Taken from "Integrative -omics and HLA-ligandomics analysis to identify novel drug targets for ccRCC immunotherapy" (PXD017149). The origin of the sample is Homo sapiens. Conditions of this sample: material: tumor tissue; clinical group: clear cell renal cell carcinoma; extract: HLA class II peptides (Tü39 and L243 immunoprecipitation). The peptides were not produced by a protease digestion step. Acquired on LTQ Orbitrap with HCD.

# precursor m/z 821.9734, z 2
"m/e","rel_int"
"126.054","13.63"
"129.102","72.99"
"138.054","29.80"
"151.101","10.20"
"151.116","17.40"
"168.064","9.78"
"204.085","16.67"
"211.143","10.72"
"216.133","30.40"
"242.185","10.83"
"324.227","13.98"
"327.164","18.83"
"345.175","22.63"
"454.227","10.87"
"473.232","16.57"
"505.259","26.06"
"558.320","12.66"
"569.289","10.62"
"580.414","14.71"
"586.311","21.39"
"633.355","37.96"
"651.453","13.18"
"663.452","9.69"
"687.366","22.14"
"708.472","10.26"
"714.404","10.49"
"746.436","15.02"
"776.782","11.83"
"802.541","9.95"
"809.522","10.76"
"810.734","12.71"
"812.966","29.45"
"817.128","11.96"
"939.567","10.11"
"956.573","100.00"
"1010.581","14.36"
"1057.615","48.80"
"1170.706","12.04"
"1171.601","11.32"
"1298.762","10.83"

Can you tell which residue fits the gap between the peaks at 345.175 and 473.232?
The observed gap, 128.057, agrees with the residue mass of glutamine (Q), 128.059.

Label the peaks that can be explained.
| m/z | ion |
|---|---|
| 505.259 | y5 |
| 633.355 | y6 |
| 746.436 | y7 |
| 956.573 | y9 |
| 1057.615 | y10 |
| 1170.706 | y11 |
| 1298.762 | y12 |
| 714.404 | y13++ |
| 216.133 | b2 |
| 345.175 | b3 |
| 473.232 | b4 |
| 586.311 | b5 |
| 687.366 | b6 |
| 1010.581 | b9 |
| 327.164 | b3-H2O |
| 569.289 | b5-NH3 |
| 558.320 | a5 |
| 812.966 | prec-H2O++ |
| 211.143 | int. PL |
| 242.185 | int. IK |
| 324.227 | int. PLI |
| 580.414 | int. PLIKK |
| 651.453 | int. PLIKKA |

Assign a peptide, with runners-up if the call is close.
SKEQLTPLIKKAGTE (almost certain)

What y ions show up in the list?
y5, y6, y7, y9, y10, y11, y12 and y13.

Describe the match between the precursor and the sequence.
Theoretical m/z 821.9723; mass error +1.3 ppm.